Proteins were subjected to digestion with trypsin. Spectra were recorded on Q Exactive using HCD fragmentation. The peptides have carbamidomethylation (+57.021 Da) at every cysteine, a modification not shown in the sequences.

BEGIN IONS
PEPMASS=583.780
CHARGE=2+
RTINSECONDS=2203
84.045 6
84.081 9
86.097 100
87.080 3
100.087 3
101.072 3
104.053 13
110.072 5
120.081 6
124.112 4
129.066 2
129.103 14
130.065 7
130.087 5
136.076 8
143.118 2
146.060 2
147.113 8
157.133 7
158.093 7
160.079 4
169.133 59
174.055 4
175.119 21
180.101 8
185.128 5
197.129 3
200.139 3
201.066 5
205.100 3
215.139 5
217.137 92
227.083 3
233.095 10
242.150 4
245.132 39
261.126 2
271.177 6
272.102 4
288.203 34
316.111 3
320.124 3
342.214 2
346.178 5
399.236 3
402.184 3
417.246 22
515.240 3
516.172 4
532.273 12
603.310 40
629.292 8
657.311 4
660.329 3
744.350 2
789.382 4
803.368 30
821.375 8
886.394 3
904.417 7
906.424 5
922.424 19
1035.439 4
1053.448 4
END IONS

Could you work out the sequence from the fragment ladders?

Given a precursor m/z of 583.780 and a charge of 2+, the neutral mass equals 1165.545 Da.

y series, C-terminal end first, starting from the mass of water plus a proton (19.018):
y1 175.119: +156.101 = R
y2 288.203: +113.084 = L/I
y3 417.246: +129.043 = E
y4 532.273: +115.027 = D
y5 603.310: +71.037 = A
y? 821.375: +218.065 = possibly A + M(+15.99), or M + S
y? 922.424: +101.049 = T
Interval from the last y ion to the full peptide (MH+): 244.13 = possibly F + P, or L/I + M

Here is the b series, read from the N-terminus and starting from a proton (1.007):
b2 245.132: +244.125 = possibly F + P, or L/I + M
b3 346.178: +101.046 = T

From these steps alone: <244.125>T<218.065>ADELR. Each L may be isoleucine.

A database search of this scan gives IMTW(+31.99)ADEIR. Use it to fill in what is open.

Gap 244.125 -> IM (244.125)
Gap 218.065 -> W(+31.99) (218.069)
The peptide's calculated mass is 1165.544 Da.

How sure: 90%
Peak identities:
* 84.045 = imm. E-H2O
* 86.097 = imm. L/I
* 104.053 = imm. M
* 158.093 = y1-NH3
* 175.119 = y1
* 205.100 = internal MT-CO
* 217.137 = a2
* 233.095 = internal MT
* 245.132 = b2
* 271.177 = y2-NH3
* 288.203 = y2
* 316.111 = internal ADE
* 320.124 = internal TW(+31.99)
* 346.178 = b3
* 399.236 = y3-H2O
* 402.184 = y6-H2O^2
* 417.246 = y3
* 515.240 = y4-NH3
* 532.273 = y4
* 603.310 = y5
* 803.368 = y6-H2O
* 821.375 = y6
* 904.417 = y7-H2O
* 922.424 = y7